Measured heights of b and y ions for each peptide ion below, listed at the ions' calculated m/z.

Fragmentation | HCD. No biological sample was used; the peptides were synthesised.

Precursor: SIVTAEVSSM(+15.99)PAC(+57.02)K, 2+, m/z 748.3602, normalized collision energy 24
pic 147.113 intensité 11 "y1"
pic 201.123 intensité 69 "b2"
pic 300.192 intensité 32 "b3"
pic 307.143 intensité 15 "y2"
pic 378.181 intensité 2 "y3"
pic 401.239 intensité 21 "b4"
pic 472.277 intensité 13 "b5"
pic 475.233 intensité 87 "y4"
pic 512.726 intensité 2 "y9++"
pic 548.244 intensité 3 "y10++"
pic 598.768 intensité 9 "y11++"
pic 601.319 intensité 27 "b6"
pic 622.269 intensité 17 "y5"
pic 648.302 intensité 20 "y12++"
pic 700.388 intensité 19 "b7"
pic 709.301 intensité 40 "y6"
pic 787.420 intensité 7 "b8"
pic 796.333 intensité 100 "y7"
pic 874.452 intensité 1 "b9"
pic 895.401 intensité 56 "y8"
pic 1021.487 intensité 4 "b10"
pic 1024.444 intensité 60 "y9"
pic 1095.481 intensité 35 "y10"
pic 1196.529 intensité 46 "y11"
pic 1295.597 intensité 13 "y12"
pic 1349.608 intensité 2 "b13"

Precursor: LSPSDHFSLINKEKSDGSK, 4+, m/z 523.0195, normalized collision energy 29
pic 147.113 intensité 5 "y1"
pic 201.123 intensité 17 "b2"
pic 291.166 intensité 4 "y3"
pic 439.733 intensité 1 "y8++"
pic 484.928 intensité 2 "y13+++"
pic 493.225 intensité 1 "y5"
pic 496.754 intensité 3 "y9++"
pic 530.614 intensité 2 "y14+++"
pic 553.296 intensité 3 "y10++"
pic 568.957 intensité 1 "y15+++"
pic 597.967 intensité 8 "y16+++"
pic 609.838 intensité 2 "y11++"
pic 621.320 intensité 3 "y6"
pic 630.318 intensité 100 "y17+++"
pic 653.354 intensité 8 "y12++"
pic 659.329 intensité 24 "y18+++"
pic 726.888 intensité 4 "y13++"
pic 750.363 intensité 2 "y7"
pic 784.362 intensité 1 "b7"
pic 795.418 intensité 2 "y14++"
pic 852.931 intensité 1 "y15++"
pic 896.447 intensité 3 "y16++"
pic 992.501 intensité 1 "y9"

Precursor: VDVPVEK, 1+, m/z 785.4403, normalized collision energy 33
pic 147.113 intensité 3 "y1"
pic 215.103 intensité 8 "b2"
pic 276.155 intensité 26 "y2"
pic 314.171 intensité 9 "b3"
pic 375.224 intensité 7 "y3"
pic 411.224 intensité 14 "b4"
pic 472.277 intensité 100 "y4"
pic 510.292 intensité 4 "b5"
pic 571.345 intensité 29 "y5"
pic 639.335 intensité 2 "b6"
pic 686.372 intensité 2 "y6"

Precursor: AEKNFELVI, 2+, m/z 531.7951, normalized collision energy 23
pic 132.102 intensité 36 "y1"
pic 201.087 intensité 5 "b2"
pic 231.170 intensité 29 "y2"
pic 344.254 intensité 2 "y3"
pic 360.172 intensité 5 "b6++"
pic 416.714 intensité 31 "b7++"
pic 466.248 intensité 23 "b8++"
pic 590.293 intensité 2 "b5"
pic 719.336 intensité 19 "b6"
pic 832.420 intensité 100 "b7"
pic 862.503 intensité 7 "y7"
pic 931.488 intensité 43 "b8"

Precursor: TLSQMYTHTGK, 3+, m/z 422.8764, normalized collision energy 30
pic 147.113 intensité 12 "y1"
pic 204.134 intensité 22 "y2"
pic 215.139 intensité 40 "b2"
pic 221.624 intensité 2 "y4++"
pic 305.182 intensité 34 "y3"
pic 353.680 intensité 6 "y6++"
pic 419.200 intensité 11 "y7++"
pic 442.241 intensité 36 "y4"
pic 483.229 intensité 1 "y8++"
pic 526.745 intensité 22 "y9++"
pic 543.289 intensité 48 "y5"
pic 583.287 intensité 2 "y10++"
pic 706.352 intensité 74 "y6"
pic 837.392 intensité 100 "y7"
pic 1052.483 intensité 1 "y9"

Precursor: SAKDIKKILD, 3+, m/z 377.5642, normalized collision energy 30
pic 134.045 intensité 45 "y1"
pic 159.076 intensité 10 "b2"
pic 247.129 intensité 14 "y2"
pic 287.171 intensité 7 "b3"
pic 365.247 intensité 70 "y6++"
pic 386.240 intensité 9 "b7++"
pic 402.198 intensité 100 "b4"
pic 442.782 intensité 8 "b8++"
pic 486.808 intensité 10 "y8++"
pic 488.308 intensité 22 "y4"
pic 522.327 intensité 16 "y9++"
pic 616.403 intensité 49 "y5"
pic 844.514 intensité 6 "y7"